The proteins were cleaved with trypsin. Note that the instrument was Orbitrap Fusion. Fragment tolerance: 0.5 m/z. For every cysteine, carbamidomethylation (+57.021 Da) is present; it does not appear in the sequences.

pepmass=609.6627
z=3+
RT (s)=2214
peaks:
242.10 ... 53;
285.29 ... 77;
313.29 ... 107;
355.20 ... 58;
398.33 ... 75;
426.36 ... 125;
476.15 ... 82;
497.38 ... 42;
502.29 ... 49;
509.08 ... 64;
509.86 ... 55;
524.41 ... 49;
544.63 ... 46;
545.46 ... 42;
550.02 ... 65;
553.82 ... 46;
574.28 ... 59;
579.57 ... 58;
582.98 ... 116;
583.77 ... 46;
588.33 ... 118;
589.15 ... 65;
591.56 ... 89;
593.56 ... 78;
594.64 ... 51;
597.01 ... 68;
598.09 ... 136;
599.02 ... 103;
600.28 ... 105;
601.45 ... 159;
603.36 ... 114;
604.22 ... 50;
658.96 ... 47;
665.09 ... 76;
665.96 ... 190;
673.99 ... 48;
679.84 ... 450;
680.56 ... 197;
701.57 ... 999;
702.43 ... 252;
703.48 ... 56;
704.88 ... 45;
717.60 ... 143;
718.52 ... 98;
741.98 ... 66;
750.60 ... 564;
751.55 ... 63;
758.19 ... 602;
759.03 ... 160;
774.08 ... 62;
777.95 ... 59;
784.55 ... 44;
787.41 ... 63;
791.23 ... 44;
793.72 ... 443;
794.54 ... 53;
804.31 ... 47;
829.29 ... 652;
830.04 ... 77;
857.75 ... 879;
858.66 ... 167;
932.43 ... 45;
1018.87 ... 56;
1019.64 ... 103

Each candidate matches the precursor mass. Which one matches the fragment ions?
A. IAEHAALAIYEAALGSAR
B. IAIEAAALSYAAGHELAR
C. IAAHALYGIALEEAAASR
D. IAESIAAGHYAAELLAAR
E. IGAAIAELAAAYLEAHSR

The answer is E.

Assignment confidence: 99%
Peak labels: 601.45 -> y11^2+, 665.96 -> y12^2+, 701.57 -> y13^2+, 758.19 -> y14^2+, 793.72 -> y15^2+, 829.29 -> y16^2+, 857.75 -> y17^2+, 242.10 -> b3, 313.29 -> b4, 426.36 -> b5, 497.38 -> b6, 679.84 -> b14^2+